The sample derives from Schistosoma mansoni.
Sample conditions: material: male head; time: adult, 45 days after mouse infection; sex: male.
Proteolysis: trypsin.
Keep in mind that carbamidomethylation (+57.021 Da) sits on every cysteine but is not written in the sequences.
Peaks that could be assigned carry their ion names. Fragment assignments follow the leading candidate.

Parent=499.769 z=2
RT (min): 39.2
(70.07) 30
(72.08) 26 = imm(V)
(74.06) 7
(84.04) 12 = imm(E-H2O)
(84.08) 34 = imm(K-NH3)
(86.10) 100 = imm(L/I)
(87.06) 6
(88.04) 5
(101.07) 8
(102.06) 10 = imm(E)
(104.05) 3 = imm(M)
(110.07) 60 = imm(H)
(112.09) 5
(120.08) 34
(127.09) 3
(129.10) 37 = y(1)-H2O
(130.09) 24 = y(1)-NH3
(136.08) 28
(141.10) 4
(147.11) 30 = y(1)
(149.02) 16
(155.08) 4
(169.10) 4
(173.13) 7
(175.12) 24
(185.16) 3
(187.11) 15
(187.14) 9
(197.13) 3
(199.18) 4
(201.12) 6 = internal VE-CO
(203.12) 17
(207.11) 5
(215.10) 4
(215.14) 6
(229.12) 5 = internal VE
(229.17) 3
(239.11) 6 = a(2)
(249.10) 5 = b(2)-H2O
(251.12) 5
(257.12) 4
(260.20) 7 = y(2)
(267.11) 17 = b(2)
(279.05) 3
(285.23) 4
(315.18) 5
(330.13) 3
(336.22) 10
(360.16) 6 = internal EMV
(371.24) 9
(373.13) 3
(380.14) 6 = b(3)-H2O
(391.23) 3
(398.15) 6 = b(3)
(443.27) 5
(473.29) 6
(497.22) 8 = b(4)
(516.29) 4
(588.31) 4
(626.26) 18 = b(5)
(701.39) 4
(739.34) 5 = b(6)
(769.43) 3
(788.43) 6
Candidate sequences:
1) HEMVEIIK - secure
Modified residues: none
Molecular formula: C44H75N11O13S
Calculated mass: 997.5267 Da
Backbone bonds with an ion: 6 of 7
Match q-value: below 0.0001
From protein: Putative neuronal calcium sensor (A0A3Q0KH73)
Location: 122-129
Organism: Schistosoma mansoni
Measured neutral mass: 997.523 Da
Order taken from the database: H1-E2